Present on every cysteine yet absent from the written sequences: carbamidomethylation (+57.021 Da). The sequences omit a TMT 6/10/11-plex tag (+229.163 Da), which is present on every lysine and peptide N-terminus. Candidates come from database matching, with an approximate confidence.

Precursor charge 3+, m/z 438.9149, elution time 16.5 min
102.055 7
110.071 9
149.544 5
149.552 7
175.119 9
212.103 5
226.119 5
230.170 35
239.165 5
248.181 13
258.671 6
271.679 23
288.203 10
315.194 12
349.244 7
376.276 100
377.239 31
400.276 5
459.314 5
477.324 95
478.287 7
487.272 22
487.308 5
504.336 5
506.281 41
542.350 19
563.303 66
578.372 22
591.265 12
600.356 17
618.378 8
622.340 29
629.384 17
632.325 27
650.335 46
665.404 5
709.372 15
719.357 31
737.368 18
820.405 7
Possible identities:
#1 FEGSSTTK - secure, 99%
Calculated mass: 1313.7233 Da; Matched intensity: 74%
Ion assignments:
102.055 7 imm E
110.071 9 ?
149.544 5 ?
149.552 7 ?
175.119 9 ?
212.103 5 ?
226.119 5 ?
230.170 35 intact tag
239.165 5 y2++
248.181 13 ?
258.671 6 ?
271.679 23 ?
288.203 10 ?
315.194 12 ?
349.244 7 a1
376.276 100 y1
377.239 31 b1
400.276 5 ?
459.314 5 y2-H2O
477.324 95 y2
478.287 7 a2
487.272 22 ?
487.308 5 ?
504.336 5 ?
506.281 41 b2
542.350 19 ?
563.303 66 b3
578.372 22 y3
591.265 12 ?
600.356 17 ?
618.378 8 ?
622.340 29 a4
629.384 17 ?
632.325 27 b4-H2O
650.335 46 b4
665.404 5 y4
709.372 15 a5
719.357 31 b5-H2O
737.368 18 b5
820.405 7 b6-H2O

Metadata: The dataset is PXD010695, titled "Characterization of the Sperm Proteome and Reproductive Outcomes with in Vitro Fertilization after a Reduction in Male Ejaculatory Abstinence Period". The material is from Homo sapiens. Conditions of this sample: material: sperm from semen; clinical group: normal. Proteolysis: trypsin. Spectra were recorded on Orbitrap Fusion using HCD fragmentation.